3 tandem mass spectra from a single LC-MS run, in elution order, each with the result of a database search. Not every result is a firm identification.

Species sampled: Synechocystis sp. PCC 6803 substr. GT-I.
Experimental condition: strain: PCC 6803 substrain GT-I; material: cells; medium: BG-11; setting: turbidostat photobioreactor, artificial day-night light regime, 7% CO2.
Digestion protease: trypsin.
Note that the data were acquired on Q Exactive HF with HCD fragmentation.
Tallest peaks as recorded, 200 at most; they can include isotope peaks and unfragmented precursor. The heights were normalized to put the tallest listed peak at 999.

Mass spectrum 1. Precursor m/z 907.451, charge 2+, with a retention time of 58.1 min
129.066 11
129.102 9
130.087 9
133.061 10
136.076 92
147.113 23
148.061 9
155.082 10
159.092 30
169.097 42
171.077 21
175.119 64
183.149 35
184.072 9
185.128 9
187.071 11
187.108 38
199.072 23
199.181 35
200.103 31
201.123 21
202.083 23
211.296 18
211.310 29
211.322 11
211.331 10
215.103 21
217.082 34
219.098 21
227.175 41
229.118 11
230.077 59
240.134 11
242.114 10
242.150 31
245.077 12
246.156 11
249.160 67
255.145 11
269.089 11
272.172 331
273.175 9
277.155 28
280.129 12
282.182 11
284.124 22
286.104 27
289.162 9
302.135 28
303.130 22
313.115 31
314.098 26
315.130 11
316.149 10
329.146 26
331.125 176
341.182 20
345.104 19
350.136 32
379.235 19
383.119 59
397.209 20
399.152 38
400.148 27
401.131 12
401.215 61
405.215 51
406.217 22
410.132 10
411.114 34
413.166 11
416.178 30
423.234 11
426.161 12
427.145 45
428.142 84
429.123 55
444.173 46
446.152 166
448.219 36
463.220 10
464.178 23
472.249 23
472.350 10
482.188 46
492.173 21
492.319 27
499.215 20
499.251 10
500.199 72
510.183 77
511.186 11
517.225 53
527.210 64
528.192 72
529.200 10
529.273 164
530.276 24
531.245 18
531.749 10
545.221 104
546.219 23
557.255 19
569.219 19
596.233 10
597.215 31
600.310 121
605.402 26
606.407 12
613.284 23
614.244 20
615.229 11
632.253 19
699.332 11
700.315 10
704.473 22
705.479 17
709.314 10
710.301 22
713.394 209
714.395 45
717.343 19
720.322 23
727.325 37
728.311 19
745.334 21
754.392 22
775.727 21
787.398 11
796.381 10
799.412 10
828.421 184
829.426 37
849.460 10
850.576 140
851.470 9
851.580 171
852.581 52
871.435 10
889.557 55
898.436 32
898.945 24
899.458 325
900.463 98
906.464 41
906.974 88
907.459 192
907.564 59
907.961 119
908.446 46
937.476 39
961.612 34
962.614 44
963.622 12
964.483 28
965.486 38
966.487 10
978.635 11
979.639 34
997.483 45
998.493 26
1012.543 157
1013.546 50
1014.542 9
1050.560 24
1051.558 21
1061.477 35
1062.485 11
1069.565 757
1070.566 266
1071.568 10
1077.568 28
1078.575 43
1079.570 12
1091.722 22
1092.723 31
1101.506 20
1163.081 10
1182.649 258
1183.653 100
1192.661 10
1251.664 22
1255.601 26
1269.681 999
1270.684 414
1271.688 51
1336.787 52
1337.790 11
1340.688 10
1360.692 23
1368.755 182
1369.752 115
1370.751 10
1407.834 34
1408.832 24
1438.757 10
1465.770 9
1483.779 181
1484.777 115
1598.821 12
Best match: TN[+0.9840]NN[+0.9840]VSLGLADLAGAEPR
Chance of being right: 95%
Identified fragments: 175.12 -> y1; 272.17 -> y2; 401.22 -> y3; 472.25 -> y4; 529.27 -> y5; 600.31 -> y6; 713.39 -> y7; 828.42 -> y8; 899.46 -> y9; 1012.54 -> y10; 1069.57 -> y11; 1182.65 -> y12; 1269.68 -> y13; 1368.76 -> y14; 1483.78 -> y15; 799.41 -> y16^2+; 217.08 -> b2; 331.13 -> b3; 446.15 -> b4; 545.22 -> b5; 632.25 -> b6; 745.33 -> b7; 1101.51 -> b11; 255.15 -> y2-NH3; 1251.66 -> y13-H2O; 1465.77 -> y15-H2O; 199.07 -> b2-H2O; 313.12 -> b3-H2O; 314.10 -> b3-NH3; 428.14 -> b4-H2O; 429.12 -> b4-NH3; 527.21 -> b5-H2O; 528.19 -> b5-NH3; 614.24 -> b6-H2O; 615.23 -> b6-NH3; 727.33 -> b7-H2O; 728.31 -> b7-NH3; 303.13 -> a3; 517.23 -> a5; 717.34 -> a7; 129.07 -> int AG; 169.10 -> int VS-H2O; 185.13 -> int LA; 187.07 -> int AD; 187.11 -> int VS; 200.10 -> int AGA; 201.12 -> int SL; 202.08 -> int N[+0.9840]N-CO; 215.10 -> int N[+0.9840]V; 229.12 -> int DL; 230.08 -> int N[+0.9840]N; 242.15 -> int GLA; 284.12 -> int N[+0.9840]VS-H2O; 302.14 -> int N[+0.9840]VS; 329.15 -> int NN[+0.9840]V; 345.10 -> int N[+0.9840]NN[+0.9840]; 416.18 -> int NN[+0.9840]VS; 444.17 -> int N[+0.9840]NN[+0.9840]V; 273.18 -> y2 iso1; 529.20 -> b5-NH3 iso1; 530.28 -> y5 iso1; 546.22 -> b5 iso1; 714.40 -> y7 iso1; 829.43 -> y8 iso1; 900.46 -> y9 iso1; 1013.55 -> y10 iso1; 1014.54 -> y10 iso2; 1070.57 -> y11 iso1; 1071.57 -> y11 iso2; 1183.65 -> y12 iso1; 1270.68 -> y13 iso1; 1271.69 -> y13 iso2; 1369.75 -> y14 iso1; 1370.75 -> y14 iso2; 1484.78 -> y15 iso1

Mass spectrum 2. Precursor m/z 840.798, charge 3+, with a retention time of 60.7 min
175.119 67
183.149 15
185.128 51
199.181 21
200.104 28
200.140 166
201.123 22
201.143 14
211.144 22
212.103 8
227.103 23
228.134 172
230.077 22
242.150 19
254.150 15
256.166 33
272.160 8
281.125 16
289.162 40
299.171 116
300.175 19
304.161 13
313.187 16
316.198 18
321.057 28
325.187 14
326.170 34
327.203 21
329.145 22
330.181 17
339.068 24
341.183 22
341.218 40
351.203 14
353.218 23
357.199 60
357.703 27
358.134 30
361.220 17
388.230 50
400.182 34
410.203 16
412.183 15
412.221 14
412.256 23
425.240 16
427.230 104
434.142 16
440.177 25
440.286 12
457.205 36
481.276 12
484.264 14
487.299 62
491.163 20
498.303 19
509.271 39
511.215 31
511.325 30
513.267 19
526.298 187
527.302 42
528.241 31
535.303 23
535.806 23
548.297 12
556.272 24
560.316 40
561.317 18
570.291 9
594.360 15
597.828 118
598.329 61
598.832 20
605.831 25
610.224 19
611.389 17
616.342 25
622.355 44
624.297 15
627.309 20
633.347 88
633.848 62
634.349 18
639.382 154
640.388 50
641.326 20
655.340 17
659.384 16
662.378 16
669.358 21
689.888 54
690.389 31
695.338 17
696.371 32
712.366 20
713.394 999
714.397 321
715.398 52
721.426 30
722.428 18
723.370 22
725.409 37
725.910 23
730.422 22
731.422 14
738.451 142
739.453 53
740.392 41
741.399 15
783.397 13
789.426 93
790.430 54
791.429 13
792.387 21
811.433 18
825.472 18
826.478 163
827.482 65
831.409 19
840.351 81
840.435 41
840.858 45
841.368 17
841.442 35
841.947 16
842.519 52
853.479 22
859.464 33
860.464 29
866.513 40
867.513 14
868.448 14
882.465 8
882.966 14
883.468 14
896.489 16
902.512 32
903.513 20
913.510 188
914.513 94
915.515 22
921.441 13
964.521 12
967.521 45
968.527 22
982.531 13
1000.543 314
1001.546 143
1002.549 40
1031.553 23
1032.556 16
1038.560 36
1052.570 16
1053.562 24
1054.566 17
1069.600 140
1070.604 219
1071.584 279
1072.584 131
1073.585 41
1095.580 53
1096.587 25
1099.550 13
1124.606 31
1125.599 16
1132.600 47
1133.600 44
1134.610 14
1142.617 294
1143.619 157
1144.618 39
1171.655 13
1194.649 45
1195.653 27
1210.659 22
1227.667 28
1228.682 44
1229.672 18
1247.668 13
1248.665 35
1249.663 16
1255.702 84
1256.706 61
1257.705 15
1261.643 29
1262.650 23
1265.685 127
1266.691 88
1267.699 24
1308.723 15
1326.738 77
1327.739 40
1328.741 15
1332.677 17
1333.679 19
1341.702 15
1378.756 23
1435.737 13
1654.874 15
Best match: NIAQVLVQNN[+0.9840]VAIAASSLPEVVNR
Chance of being right: 50%
Other contenders: NIAQVLVQN[+0.9840]NVAIAASSLPEVVNR 50%
Identified fragments under the best match: 175.12 -> y1; 289.16 -> y2; 388.23 -> y3; 487.30 -> y4; 616.34 -> y5; 713.39 -> y6; 357.20 -> y6^2+; 826.48 -> y7; 913.51 -> y8; 1000.54 -> y9; 1071.58 -> y10; 1142.62 -> y11; 1255.70 -> y12; 1326.74 -> y13; 1654.87 -> y16; 228.13 -> b2; 299.17 -> b3; 427.23 -> b4; 526.30 -> b5; 639.38 -> b6; 738.45 -> b7; 866.51 -> b8; 1095.58 -> b10; 1194.65 -> b11; 1265.69 -> b12; 696.37 -> y6-NH3; 896.49 -> y8-NH3; 982.53 -> y9-H2O; 1053.56 -> y10-H2O; 1124.61 -> y11-H2O; 1308.72 -> y13-H2O; 882.97 -> y17-H2O^2+; 410.20 -> b4-NH3; 509.27 -> b5-NH3; 622.36 -> b6-NH3; 721.43 -> b7-NH3; 1247.67 -> b12-H2O; 1248.67 -> b12-NH3; 200.14 -> a2; 498.30 -> a5; 611.39 -> a6; 183.15 -> int LP-CO; 185.13 -> int IA; 200.10 -> int AQ; 201.12 -> int SL; 211.14 -> int LP; 227.10 -> int PE; 230.08 -> int NN[+0.9840]; 256.17 -> int AIA; 313.19 -> int IAQ; 326.17 -> int PEV; 327.20 -> int AIAA; 329.15 -> int NN[+0.9840]V; 341.22 -> int QVL; 358.13 -> int QNN[+0.9840]; 400.18 -> int NN[+0.9840]VA; 412.26 -> int IAQV; 425.24 -> int PEVV; 440.29 -> int QVLV; 457.21 -> int VQNN[+0.9840]; 201.14 -> a2 iso1; 300.18 -> b3 iso1; 357.70 -> y6^2+ iso1; 527.30 -> b5 iso1; 640.39 -> b6 iso1; 714.40 -> y6 iso1; 715.40 -> y6 iso2; 722.43 -> b7-NH3 iso1; 739.45 -> b7 iso1; 827.48 -> y7 iso1; 867.51 -> b8 iso1; 883.47 -> y17-H2O^2+ iso1; 914.51 -> y8 iso1; 915.52 -> y8 iso2; 1001.55 -> y9 iso1; 1002.55 -> y9 iso2; 1054.57 -> y10-H2O iso1; 1072.58 -> y10 iso1; 1073.59 -> y10 iso2; 1096.59 -> b10 iso1; 1143.62 -> y11 iso1; 1144.62 -> y11 iso2; 1195.65 -> b11 iso1; 1249.66 -> b12-NH3 iso1; 1256.71 -> y12 iso1; 1257.71 -> y12 iso2; 1266.69 -> b12 iso1; 1267.70 -> b12 iso2; 1327.74 -> y13 iso1; 1328.74 -> y13 iso2

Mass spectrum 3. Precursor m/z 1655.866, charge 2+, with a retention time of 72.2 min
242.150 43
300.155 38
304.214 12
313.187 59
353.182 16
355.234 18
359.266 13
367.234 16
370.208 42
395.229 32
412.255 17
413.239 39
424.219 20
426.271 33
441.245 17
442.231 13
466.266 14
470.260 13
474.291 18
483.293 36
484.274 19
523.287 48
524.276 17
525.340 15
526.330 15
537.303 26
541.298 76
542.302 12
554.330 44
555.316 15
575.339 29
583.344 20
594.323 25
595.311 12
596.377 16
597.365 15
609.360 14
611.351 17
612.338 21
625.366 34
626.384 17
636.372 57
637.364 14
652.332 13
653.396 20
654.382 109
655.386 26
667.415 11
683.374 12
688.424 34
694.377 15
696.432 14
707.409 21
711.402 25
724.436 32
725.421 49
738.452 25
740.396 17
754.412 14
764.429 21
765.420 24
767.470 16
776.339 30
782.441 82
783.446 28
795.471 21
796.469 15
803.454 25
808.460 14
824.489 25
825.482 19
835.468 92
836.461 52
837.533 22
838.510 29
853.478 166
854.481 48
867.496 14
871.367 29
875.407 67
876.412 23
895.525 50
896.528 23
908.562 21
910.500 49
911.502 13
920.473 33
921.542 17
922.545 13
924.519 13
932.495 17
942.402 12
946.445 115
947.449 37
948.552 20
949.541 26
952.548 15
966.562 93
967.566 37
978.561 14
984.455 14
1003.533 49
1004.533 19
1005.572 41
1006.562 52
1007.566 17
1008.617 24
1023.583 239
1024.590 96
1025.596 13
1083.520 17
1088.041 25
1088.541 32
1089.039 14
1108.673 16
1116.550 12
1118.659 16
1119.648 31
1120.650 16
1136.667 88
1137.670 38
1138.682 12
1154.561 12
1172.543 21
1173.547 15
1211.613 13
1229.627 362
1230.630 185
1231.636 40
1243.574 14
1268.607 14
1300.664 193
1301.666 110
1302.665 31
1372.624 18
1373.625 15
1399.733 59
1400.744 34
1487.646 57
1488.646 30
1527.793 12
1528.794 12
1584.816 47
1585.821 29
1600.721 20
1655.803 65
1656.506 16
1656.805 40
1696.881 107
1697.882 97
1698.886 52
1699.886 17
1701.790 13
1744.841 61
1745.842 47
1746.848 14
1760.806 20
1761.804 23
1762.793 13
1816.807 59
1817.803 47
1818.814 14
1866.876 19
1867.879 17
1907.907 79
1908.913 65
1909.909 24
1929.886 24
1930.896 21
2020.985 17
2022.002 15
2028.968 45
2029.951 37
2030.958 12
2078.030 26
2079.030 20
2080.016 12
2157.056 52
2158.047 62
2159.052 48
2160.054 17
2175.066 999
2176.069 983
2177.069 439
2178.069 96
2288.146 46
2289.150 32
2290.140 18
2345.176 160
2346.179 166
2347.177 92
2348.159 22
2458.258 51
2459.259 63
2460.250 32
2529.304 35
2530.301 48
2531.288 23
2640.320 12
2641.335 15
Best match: EVALQLQALGIPGLYC[+57.0215]GQVAPEGE[+14.0157]DLTDIVK
Chance of being right: 50%
Other contenders: EVALQLQALGIPGLYC[+57.0215]GQVAPE[+14.0157]GEDLTDIVK 20%
Identified fragments under the best match: 359.27 -> y3; 474.29 -> y4; 575.34 -> y5; 688.42 -> y6; 803.45 -> y7; 1003.53 -> y9; 1229.63 -> y11; 1300.66 -> y12; 1399.73 -> y13; 1527.79 -> y14; 1584.82 -> y15; 1744.84 -> y16; 1907.91 -> y17; 2020.99 -> y18; 2078.03 -> y19; 2175.07 -> y20; 1088.04 -> y20^2+; 2288.15 -> y21; 2345.18 -> y22; 2458.26 -> y23; 2529.30 -> y24; 300.16 -> b3; 413.24 -> b4; 541.30 -> b5; 654.38 -> b6; 782.44 -> b7; 853.48 -> b8; 966.56 -> b9; 1023.58 -> b10; 1136.67 -> b11; 1211.61 -> y11-H2O; 2157.06 -> y20-H2O; 2640.32 -> y25-NH3; 395.23 -> b4-H2O; 523.29 -> b5-H2O; 524.28 -> b5-NH3; 636.37 -> b6-H2O; 764.43 -> b7-H2O; 765.42 -> b7-NH3; 835.47 -> b8-H2O; 948.55 -> b9-H2O; 949.54 -> b9-NH3; 1005.57 -> b10-H2O; 1006.56 -> b10-NH3; 1118.66 -> b11-H2O; 1119.65 -> b11-NH3; 626.38 -> a6; 825.48 -> a8; 1108.67 -> a11; 242.15 -> int LQ; 313.19 -> int ALQ; 355.23 -> int LQL; 370.21 -> int QLQ; 412.26 -> int VALQ; 426.27 -> int ALQL; 441.25 -> int QLQA; 483.29 -> int LQLQ; 542.30 -> b5 iso1; 655.39 -> b6 iso1; 783.45 -> b7 iso1; 854.48 -> b8 iso1; 967.57 -> b9 iso1; 1004.53 -> y9 iso1; 1007.57 -> b10-NH3 iso1; 1024.59 -> b10 iso1; 1025.60 -> b10 iso2; 1088.54 -> y20^2+ iso1; 1089.04 -> y20^2+ iso2; 1120.65 -> b11-NH3 iso1; 1137.67 -> b11 iso1; 1138.68 -> b11 iso2; 1230.63 -> y11 iso1; 1231.64 -> y11 iso2; 1301.67 -> y12 iso1; 1302.67 -> y12 iso2; 1400.74 -> y13 iso1; 1528.79 -> y14 iso1; 1585.82 -> y15 iso1; 1745.84 -> y16 iso1; 1746.85 -> y16 iso2; 1908.91 -> y17 iso1; 1909.91 -> y17 iso2; 2022.00 -> y18 iso1; 2079.03 -> y19 iso1; 2080.02 -> y19 iso2; 2158.05 -> y20-H2O iso1; 2159.05 -> y20-H2O iso2; 2160.05 -> y20-H2O iso3; 2176.07 -> y20 iso1; 2177.07 -> y20 iso2; 2178.07 -> y20 iso3; 2289.15 -> y21 iso1; 2290.14 -> y21 iso2; 2346.18 -> y22 iso1; 2347.18 -> y22 iso2; 2459.26 -> y23 iso1; 2460.25 -> y23 iso2; 2530.30 -> y24 iso1; 2531.29 -> y24 iso2; 2641.34 -> y25-NH3 iso1